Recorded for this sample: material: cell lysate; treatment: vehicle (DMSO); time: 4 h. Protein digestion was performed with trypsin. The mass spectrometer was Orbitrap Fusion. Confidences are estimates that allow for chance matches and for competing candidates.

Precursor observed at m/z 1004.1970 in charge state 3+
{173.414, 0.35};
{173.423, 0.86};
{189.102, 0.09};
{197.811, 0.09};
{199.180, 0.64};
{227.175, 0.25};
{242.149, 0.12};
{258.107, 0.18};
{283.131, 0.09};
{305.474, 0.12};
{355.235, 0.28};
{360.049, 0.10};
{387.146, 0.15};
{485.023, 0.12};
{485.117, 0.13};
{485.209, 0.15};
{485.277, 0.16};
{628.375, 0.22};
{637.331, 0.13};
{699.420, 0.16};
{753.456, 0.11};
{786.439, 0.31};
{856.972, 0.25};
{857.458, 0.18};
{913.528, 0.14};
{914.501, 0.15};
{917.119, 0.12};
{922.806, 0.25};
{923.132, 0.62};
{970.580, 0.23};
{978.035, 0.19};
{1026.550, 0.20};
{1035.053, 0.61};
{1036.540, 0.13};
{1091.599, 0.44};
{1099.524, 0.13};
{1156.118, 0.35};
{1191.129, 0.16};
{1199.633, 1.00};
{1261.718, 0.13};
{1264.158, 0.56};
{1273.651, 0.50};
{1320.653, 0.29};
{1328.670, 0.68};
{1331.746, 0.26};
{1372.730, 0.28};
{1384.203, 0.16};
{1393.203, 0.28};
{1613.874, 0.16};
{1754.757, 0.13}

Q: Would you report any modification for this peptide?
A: Negative.

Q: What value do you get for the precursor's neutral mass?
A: 3009.569 Da = 3 × (m/z − 1.00728).

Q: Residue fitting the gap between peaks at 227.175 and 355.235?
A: With a residue mass of 128.059, glutamine (Q) matches the gap of 128.060.

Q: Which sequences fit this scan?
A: LLQEESELNEIVQLVGMDALSAPDRLK
Reliability: 99%

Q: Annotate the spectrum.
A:
| m/z | ion |
|---|---|
| 199.180 | a2 |
| 227.175 | b2 |
| 242.149 | internal-LQ |
| 258.107 | internal-QE |
| 355.235 | b3 |
| 628.375 | y5 |
| 637.331 | y12(2+) |
| 699.420 | y6 |
| 786.439 | y7 |
| 856.972 | y16(2+) |
| 913.528 | y17(2+) |
| 970.580 | y9 |
| 978.035 | y18(2+) |
| 1026.550 | y19-NH3(2+) |
| 1035.053 | y19(2+) |
| 1091.599 | y20(2+) |
| 1156.118 | y21(2+) |
| 1191.129 | y22-NH3(2+) |
| 1199.633 | y22(2+) |
| 1264.158 | y23(2+) |
| 1273.651 | y12 |
| 1328.670 | y24(2+) |
| 1372.730 | y13 |
| 1384.203 | y25-NH3(2+) |
| 1613.874 | y15 |